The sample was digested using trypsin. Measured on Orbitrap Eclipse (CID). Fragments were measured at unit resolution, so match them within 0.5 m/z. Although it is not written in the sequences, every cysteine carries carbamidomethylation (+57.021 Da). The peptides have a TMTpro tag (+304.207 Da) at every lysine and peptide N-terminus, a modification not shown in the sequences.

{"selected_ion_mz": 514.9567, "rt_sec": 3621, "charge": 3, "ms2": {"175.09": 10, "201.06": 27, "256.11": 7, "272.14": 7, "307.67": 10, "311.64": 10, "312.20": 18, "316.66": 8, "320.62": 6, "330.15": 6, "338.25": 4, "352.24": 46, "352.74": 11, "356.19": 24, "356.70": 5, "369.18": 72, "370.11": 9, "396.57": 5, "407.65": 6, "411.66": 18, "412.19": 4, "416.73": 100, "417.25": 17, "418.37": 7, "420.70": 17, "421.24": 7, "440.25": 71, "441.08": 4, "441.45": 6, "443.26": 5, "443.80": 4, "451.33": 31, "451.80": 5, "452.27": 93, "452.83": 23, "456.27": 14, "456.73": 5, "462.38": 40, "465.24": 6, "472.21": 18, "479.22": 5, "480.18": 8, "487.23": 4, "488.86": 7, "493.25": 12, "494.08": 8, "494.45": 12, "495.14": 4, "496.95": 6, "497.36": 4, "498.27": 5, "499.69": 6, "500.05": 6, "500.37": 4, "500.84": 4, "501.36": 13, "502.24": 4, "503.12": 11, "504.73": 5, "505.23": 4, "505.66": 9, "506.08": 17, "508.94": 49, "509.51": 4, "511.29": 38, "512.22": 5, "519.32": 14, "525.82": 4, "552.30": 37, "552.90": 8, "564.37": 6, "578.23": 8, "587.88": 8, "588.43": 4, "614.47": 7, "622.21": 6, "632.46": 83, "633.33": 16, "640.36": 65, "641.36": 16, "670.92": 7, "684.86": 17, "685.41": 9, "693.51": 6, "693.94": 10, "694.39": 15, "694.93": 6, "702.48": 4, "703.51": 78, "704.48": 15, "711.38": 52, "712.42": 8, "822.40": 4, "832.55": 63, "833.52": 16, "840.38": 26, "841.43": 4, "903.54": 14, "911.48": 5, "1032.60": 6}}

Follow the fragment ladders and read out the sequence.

Precursor m/z = 514.9567, charge = 3+, neutral mass = 1541.848 Da.

y ladder, starting at 19.018 for water plus a proton, read from the C-terminus:
y1 175.09: +156.07 = R
y2 312.20: +137.11 = H
y3 369.18: +56.98 = G
y4 440.25: +71.07 = A
y5 511.29: +71.04 = A
y6 640.36: +129.07 = E
y7 711.38: +71.02 = A
y8 840.38: +129.00 = E
y9 911.48: +71.10 = A
Remainder from the last y ion to MH+: 631.38 = residues left unassigned

We read the b series from the N-terminus, starting from a proton (1.007):
b2 519.32: +518.31 = a gap (could be D + V, or L/I + T, after taking off the terminal +304.21, in either order)
b3 632.46: +113.14 = L/I
b4 703.51: +71.05 = A
b5 832.55: +129.04 = E
b6 903.54: +70.99 = A
b7 1032.60: +129.06 = E

Partial sequence: <gap 518.31>LAEAEAAGHR. L stands for leucine or isoleucine, which have the same mass.

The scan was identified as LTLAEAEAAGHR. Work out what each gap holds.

Gap 518.31 -> (tmtpro)-LT (518.339)
Total: 1541.849 Da calculated, 1541.848 Da from the precursor.

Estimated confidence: 99%
Fragment assignments: y1 (175.09) | y6-H2O²⁺ (311.64) | y2 (312.20) | y3-NH3 or b4²⁺ (352.24) | y7²⁺ (356.19) | y3 (369.18) | y3 iso1 (370.11) | y8²⁺ (420.70) | y4 (440.25) | y4 iso1 (441.08) | b6²⁺ (452.27) | y9²⁺ (456.27) | y5-H2O (493.25) | b2-H2O (501.36) | b2-H2O iso1 (502.24) | prec-H2O³⁺ (508.94) | y5 (511.29) | y5 iso1 (512.22) | b2 (519.32) | b8²⁺ (552.30) | b9²⁺ (587.88) | b3-H2O (614.47) | b3 (632.46) | b3 iso1 (633.33) | y6 (640.36) | y6 iso1 (641.36) | b11²⁺ (684.86) | y7-NH3 (694.39) | b4 (703.51) | b4 iso1 (704.48) | y7 (711.38) | y7 iso1 (712.42) | b5 (832.55) | b5 iso1 (833.52) | y8 (840.38) | y8 iso1 (841.43) | b6 (903.54) | y9 (911.48) | b7 (1032.60)